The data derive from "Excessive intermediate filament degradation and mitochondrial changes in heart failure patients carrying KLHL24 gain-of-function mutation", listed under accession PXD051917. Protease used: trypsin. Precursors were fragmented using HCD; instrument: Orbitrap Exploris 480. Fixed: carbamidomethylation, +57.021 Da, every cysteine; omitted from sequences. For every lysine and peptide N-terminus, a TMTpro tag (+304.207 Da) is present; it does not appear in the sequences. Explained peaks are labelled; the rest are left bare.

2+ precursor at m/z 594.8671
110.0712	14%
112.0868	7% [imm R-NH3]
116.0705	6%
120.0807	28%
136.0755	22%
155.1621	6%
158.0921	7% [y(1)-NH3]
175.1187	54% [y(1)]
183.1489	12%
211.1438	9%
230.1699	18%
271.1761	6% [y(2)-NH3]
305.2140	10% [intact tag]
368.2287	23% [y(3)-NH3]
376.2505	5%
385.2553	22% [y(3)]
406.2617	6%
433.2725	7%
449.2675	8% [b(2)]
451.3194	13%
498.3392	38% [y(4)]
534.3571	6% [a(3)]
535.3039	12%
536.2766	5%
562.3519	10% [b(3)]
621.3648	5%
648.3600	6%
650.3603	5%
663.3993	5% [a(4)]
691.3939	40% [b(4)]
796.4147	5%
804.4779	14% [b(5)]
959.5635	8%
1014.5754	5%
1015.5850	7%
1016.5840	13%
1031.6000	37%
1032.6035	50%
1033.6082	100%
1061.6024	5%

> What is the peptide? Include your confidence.
GSIEIPLR
Confidence: 99%